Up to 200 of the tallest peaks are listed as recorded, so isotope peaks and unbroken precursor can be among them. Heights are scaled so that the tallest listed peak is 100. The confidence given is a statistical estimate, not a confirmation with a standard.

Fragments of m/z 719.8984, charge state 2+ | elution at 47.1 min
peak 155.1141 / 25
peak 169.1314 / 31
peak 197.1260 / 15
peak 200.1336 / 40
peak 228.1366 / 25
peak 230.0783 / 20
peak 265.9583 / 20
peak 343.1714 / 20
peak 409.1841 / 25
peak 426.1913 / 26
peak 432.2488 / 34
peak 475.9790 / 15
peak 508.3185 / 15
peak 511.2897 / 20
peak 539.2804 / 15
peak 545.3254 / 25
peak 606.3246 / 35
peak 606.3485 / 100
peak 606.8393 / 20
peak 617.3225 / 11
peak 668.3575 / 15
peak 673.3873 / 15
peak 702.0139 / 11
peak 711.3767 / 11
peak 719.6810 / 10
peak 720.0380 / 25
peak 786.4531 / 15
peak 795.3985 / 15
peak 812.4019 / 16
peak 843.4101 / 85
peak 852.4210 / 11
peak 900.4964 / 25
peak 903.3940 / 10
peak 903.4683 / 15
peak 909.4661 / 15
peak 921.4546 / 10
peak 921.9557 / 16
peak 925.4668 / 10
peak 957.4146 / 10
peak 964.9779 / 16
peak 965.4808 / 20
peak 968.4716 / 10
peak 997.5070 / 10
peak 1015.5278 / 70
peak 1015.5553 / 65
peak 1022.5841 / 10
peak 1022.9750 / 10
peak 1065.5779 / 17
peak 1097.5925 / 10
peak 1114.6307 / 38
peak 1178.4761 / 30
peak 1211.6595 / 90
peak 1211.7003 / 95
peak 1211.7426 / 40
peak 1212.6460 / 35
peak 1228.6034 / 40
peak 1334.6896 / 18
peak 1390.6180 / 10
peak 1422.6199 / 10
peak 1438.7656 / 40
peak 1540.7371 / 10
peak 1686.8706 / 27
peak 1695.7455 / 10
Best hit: NIPVDNIQIEGVK [confident]
PTMs: none; Formula: C63H107N17O21; Calculated monoisotopic mass: 1437.7827 Da; Share of listed intensity explained: 25%; Bonds covered: 7 of 12; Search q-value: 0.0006; Stretches of unproven order: N1-I2, N6-I7, E10-K13
Marked peaks: 432.2488 y4; 545.3254 y5; 673.3873 y6; 900.4964 y8; 1015.5553 y9; 1114.6307 y10; 1211.6595 y11; 606.3246 y11++; 228.1366 b2; 539.2804 b5; 1097.5925 y10-NH3; 511.2897 a5; 711.3767 precursor-NH3++

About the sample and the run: Cleavage enzyme: trypsin.